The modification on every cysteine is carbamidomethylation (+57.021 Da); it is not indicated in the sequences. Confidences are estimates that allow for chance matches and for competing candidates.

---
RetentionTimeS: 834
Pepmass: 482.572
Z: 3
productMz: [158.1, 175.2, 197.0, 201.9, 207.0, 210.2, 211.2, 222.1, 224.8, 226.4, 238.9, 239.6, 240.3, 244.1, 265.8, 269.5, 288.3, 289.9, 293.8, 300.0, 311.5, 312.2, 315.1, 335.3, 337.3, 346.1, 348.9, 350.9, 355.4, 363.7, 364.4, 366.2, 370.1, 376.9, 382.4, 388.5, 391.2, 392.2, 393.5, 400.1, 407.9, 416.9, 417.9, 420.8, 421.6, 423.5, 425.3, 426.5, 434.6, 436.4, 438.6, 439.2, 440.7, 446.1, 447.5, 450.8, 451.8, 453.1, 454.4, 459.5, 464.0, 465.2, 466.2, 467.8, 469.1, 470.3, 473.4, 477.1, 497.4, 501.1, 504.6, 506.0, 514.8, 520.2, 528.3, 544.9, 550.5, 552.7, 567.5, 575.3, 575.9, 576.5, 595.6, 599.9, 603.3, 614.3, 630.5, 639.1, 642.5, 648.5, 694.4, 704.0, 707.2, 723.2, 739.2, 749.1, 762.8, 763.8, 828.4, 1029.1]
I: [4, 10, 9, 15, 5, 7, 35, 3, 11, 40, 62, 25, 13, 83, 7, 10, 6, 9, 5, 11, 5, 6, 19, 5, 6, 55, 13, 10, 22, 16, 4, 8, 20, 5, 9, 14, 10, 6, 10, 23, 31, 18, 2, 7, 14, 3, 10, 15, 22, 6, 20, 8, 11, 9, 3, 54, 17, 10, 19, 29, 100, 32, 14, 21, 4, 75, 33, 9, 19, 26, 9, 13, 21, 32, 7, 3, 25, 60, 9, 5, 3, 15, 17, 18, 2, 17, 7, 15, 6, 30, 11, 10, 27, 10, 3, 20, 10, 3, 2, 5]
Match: QITTAVGDGGEAGNR
Match confidence: 95%
Other contenders: -
Chemical formula: C57H96N20O24
Theoretical neutral mass: 1444.6906 Da
Explained intensity: 15%
Bonds covered: 7 of 14
Order not shown by the fragments: Q1-T3, T4-V6, D8-G9, E11-A12, G13-N14
Fragment ions:
158.1 → y1-NH3
175.2 → y1
315.1 → a3
346.1 → y3
388.5 → y8²⁺
416.9 → y9²⁺
450.8 → b10²⁺
528.3 → y5-H2O
552.7 → y12²⁺
603.3 → y6
614.3 → b6

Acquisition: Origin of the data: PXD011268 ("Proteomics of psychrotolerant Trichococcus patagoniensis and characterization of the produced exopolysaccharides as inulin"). Sampled organism(s): Trichococcus patagoniensis. Experimental condition: strain: DSM 18806T; material: cells; treatment: growth at 30 °C; extract: French press lysate, in-gel tryptic digest; fraction: gel slice c. The proteins had been digested by trypsin. Instrument: LTQ Orbitrap; fragmentation: CID. The fragment scans are low resolution (about ±0.5 m/z).